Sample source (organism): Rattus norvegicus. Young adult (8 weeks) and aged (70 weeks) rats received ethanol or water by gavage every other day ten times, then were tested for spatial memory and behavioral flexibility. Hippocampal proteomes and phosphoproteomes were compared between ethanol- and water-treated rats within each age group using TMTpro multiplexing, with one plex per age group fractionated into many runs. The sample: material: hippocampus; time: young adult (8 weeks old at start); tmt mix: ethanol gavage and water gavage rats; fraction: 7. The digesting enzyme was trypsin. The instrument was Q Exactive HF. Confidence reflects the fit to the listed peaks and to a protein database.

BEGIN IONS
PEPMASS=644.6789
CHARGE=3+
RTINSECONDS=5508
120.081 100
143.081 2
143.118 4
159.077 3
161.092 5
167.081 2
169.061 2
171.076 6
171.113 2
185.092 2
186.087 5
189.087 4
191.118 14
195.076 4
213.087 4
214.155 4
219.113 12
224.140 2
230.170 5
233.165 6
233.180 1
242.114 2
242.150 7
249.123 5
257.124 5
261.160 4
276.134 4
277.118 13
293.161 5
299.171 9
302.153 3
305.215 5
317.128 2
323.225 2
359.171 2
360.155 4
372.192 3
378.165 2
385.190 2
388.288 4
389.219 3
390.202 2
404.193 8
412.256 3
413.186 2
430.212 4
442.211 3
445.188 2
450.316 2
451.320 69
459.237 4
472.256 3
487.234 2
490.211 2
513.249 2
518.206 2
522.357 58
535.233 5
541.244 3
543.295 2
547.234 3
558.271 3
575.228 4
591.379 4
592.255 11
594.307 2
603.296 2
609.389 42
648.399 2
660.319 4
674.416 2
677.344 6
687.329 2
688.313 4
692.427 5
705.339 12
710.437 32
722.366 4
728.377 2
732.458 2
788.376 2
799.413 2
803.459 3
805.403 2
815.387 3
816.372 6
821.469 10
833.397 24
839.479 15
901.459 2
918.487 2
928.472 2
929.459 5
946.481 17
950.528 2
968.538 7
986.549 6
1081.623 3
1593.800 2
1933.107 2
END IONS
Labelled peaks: {"y1 +K[TMTpro]": 451.32, "y2 +A": 522.36, "y3 +S": 609.39, "y4 +T": 710.44, "y5 +E": 839.48, "y6 +F": 986.55, "b2 +FA": 219.11, "b3 +G": 276.13, "b4 +Q": 404.19, "b5 +M": 535.23, "b6 +G": 592.26, "b7 +I": 705.34, "b8 +Q": 833.40, "b9 +L": 946.48, "y3-18": 591.38, "y4-18": 692.43, "y5-18": 821.47, "y6-18": 968.54, "y7-18": 1081.62, "b5-17": 518.21, "b6-17": 575.23, "b7-18": 687.33, "b7-17": 688.31, "b8-18": 815.39, "b8-17": 816.37, "b9-18": 928.47, "b9-17": 929.46, "a2": 191.12, "a7": 677.34, "a8": 805.40, "a9": 918.49, "internal-GI-28": 143.12, "internal-SA": 159.08, "internal-TS-28": 161.09, "internal-TS-18": 171.08, "internal-GI": 171.11, "internal-GQ": 186.09, "internal-TS": 189.09, "internal-IQ-28": 214.16, "internal-LF-28": 233.17, "internal-IQ": 242.15, "internal-FE-28": 249.12, "internal-AGQ": 257.12, "internal-LF": 261.16, "internal-FE": 277.12, "internal-GIQ": 299.17, "internal-MGI": 302.15, "internal-GQM": 317.13, "internal-FET-18": 360.16, "internal-LFE-18": 372.19, "internal-FET": 378.17, "internal-QLF": 389.22, "internal-LFE": 390.20, "internal-GIQL": 412.26, "internal-QMGI": 430.21, "F immonium": 120.08, "tag ion": 305.22}
Peptide: FAGQMGIQLFETSAK[TMTpro] (0.99)
PTMs: a TMTpro tag on K15; Chemical formula: C81[13C]7H139N19[15N]2O25S; Mass error: +0.1 ppm; Explained intensity: 85%; Backbone bonds with an ion: 13 of 14; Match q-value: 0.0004; Protein: Ras-related protein Rab-35 (Rab35, Q5U316); Order not fixed by the main ion series: F1-A2